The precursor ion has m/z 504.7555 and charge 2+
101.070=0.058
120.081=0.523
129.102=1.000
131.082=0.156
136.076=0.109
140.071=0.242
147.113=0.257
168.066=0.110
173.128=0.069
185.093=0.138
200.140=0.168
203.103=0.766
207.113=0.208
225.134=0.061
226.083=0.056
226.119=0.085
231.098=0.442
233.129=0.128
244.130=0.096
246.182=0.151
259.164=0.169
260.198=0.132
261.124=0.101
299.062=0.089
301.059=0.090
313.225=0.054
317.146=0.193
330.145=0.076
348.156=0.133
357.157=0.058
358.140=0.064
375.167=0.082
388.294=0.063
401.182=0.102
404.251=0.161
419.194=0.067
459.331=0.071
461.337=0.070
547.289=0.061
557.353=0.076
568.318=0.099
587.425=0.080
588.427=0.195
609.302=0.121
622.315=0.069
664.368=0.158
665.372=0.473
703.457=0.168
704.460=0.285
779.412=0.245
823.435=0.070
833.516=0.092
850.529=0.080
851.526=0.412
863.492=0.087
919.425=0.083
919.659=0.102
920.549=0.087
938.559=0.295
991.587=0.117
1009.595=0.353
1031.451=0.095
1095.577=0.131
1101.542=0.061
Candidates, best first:
#1 TENPYSAKV, probability 85%
#2 SPYADQSIK, probability 5%
Another sequence also explains some of the peaks.
PTMs: none
Monoisotopic mass: 1007.4924 Da
Precursor error: +4.0 ppm
Share of listed intensity explained: 19%
Assignments (best match):
- y2 +KV, 246.182
- y4 +SA, 404.251
- y6 +PY, 664.368
- b2 +TE, 231.098
- a2, 203.103
- a3, 317.146
- imm Y, 136.076

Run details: Organism: Homo sapiens. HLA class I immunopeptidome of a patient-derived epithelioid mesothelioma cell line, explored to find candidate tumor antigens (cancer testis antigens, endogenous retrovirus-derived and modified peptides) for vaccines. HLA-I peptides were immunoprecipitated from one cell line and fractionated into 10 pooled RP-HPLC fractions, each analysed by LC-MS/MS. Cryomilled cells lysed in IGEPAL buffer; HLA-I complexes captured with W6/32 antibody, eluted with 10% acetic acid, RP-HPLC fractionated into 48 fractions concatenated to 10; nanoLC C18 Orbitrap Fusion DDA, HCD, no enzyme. The experiment did not involve protease digestion of the sample. Acquisition was done on Orbitrap Fusion.